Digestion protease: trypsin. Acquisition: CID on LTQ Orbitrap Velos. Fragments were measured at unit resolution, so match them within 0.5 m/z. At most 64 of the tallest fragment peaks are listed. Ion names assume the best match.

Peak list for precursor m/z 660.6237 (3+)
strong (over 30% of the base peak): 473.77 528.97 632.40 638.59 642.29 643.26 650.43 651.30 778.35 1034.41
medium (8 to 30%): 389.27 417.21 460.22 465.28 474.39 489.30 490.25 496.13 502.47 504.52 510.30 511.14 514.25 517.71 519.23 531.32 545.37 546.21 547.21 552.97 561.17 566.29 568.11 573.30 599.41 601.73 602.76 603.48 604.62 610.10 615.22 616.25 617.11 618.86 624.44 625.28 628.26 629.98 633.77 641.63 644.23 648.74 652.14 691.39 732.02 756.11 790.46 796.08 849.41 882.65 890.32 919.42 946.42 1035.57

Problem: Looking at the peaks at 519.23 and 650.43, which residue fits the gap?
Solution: Peak-to-peak difference 131.20; matches methionine (M), residue mass 131.04.

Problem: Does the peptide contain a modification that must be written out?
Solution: Yes (carbamidomethylation on C6).

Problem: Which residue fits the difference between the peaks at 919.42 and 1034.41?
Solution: A residue mass of 115.03, that of aspartate (D), matches the observed gap of 114.99.

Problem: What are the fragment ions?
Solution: 519.23 [y4]; 650.43 [y5]; 778.35 [y6]; 849.41 [y7]; 946.42 [y8]; 473.77 [y8++]; 531.32 [y9++]; 624.44 [y11++]; 882.65 [y15++]; 573.30 [b5]; 919.42 [b8]; 1034.41 [b9]; 517.71 [b9++]; 566.29 [b10++]; 601.73 [b11++]; 796.08 [b14++]; 460.22 [b4 or b8++]; 1035.57 [b9 iso1]

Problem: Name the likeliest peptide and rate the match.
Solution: TDDKIC[+57.0215]DADPAQMENTR [0.99]

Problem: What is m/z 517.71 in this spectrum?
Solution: m/z 517.71 is b9++: the first 9 residues (TDDKICDAD), charge 2+.

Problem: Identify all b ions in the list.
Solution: b5, b8, b9, b10, b11 and b14.

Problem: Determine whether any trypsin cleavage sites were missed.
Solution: Cleavage was missed after K4, for a total of 1.